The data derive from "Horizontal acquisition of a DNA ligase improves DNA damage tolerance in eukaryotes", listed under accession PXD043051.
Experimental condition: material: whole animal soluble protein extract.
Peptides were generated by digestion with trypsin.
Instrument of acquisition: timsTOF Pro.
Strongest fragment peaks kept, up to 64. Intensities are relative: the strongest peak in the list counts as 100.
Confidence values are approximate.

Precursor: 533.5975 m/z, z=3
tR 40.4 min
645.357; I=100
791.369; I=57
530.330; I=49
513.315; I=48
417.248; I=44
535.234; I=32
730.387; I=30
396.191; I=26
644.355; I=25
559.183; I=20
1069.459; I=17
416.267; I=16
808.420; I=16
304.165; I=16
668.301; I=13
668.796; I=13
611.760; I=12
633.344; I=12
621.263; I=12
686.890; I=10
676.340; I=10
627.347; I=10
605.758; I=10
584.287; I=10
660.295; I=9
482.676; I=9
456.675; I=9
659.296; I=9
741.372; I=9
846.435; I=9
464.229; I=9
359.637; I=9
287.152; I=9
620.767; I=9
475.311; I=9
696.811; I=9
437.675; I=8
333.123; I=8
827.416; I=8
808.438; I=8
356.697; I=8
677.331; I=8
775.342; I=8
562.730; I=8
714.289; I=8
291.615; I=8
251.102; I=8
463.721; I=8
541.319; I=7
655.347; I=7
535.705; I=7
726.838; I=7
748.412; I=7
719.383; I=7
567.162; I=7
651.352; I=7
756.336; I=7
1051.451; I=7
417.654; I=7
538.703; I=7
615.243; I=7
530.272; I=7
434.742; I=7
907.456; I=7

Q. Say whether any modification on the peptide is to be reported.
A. No modification to report.

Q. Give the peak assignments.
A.
  304.165 y2
  396.191 b6++
  417.248 y3
  530.272 b4-NH3
  530.330 y4
  535.234 b8++
  627.347 y5-H2O
  645.357 y5
  676.340 b5
  726.838 y11-H2O++
  791.369 b6
  808.420 y6
  1051.451 b8-H2O
  1069.459 b8

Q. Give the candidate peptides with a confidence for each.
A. KRFDEDYDILER [0.99]